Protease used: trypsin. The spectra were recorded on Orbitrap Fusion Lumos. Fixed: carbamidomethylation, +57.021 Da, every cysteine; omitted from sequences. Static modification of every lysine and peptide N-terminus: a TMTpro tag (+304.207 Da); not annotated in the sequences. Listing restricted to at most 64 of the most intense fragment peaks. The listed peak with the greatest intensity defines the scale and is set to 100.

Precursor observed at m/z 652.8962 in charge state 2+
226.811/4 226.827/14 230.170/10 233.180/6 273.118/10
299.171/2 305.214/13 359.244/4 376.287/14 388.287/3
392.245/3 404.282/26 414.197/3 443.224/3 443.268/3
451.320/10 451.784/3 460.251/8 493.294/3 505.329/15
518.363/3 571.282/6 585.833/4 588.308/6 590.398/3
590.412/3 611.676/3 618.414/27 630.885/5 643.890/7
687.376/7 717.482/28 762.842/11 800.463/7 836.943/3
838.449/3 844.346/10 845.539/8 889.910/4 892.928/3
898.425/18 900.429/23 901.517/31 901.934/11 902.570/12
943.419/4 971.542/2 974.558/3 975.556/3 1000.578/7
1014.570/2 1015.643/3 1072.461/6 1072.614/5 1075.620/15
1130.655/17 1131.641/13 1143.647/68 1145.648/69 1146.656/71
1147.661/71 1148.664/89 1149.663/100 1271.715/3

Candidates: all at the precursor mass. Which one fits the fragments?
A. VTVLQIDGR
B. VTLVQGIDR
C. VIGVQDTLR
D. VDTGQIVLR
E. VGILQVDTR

Select B (VTLVQGIDR). In terms of matched b and y ions, the counts are 9 for A, 12 for B, 3 for C, 3 for D and 3 for E.

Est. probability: 99%
Peaks accounted for: 460.251 -> y(4)+ | 588.308 -> y(5)+ | 687.376 -> y(6)+ | 800.463 -> y(7)+ | 901.517 -> y(8)+ | 404.282 -> b(1)+ | 505.329 -> b(2)+ | 618.414 -> b(3)+ | 717.482 -> b(4)+ | 845.539 -> b(5)+ | 902.570 -> b(6)+ | 1015.643 -> b(7)+ | 273.118 -> y(2)-NH3+ | 443.224 -> y(4)-NH3+ | 571.282 -> y(5)-NH3+ | 376.287 -> a(1)+ | 590.412 -> a(3)+ | 643.890 -> precursor-H2O++ | 299.171 -> int(QGI) | 414.197 -> int(QGID) | 305.214 -> cleaved tag